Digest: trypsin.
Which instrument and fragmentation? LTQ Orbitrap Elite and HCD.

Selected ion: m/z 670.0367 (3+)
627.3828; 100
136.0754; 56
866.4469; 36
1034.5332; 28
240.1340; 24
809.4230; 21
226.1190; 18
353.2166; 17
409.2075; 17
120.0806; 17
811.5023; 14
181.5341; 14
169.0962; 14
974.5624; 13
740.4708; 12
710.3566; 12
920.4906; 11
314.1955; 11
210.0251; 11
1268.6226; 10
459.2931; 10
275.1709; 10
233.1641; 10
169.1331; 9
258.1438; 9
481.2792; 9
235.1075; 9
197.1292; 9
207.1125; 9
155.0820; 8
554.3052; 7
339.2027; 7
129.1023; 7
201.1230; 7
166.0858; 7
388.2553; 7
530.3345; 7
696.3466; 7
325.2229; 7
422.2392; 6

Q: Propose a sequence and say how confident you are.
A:
* VPPDVMGIGPAYAIPAALQK | almost certain

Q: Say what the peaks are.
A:
| m/z | ion |
|---|---|
| 129.1023 | y1-H2O |
| 136.0754 | Imm-Y |
| 155.0820 | GP internal |
| 169.0962 | PA internal |
| 169.1331 | a2 |
| 197.1292 | b2 |
| 207.1125 | AY-CO internal |
| 226.1190 | GPA internal |
| 235.1075 | AY internal |
| 240.1340 | PAA internal |
| 258.1438 | y2-NH3 |
| 275.1709 | y2 |
| 314.1955 | y6++ |
| 339.2027 | IGPA internal |
| 353.2166 | AIPA internal |
| 388.2553 | y3 |
| 409.2075 | b4 |
| 459.2931 | y4 |
| 481.2792 | PAALQ internal |
| 530.3345 | y5 |
| 627.3828 | y6 |
| 696.3466 | b7 |
| 740.4708 | y7 |
| 809.4230 | b8 |
| 811.5023 | y8 |
| 866.4469 | b9 |
| 974.5624 | y9 |
| 1034.5332 | b11 |
| 1268.6226 | b13 |

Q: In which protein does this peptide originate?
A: 3-ketoacyl-CoA thiolase A, peroxisomal (Acaa1a, Q921H8), residues 312 to 331; the same sequence is also encoded elsewhere (other genes: 1).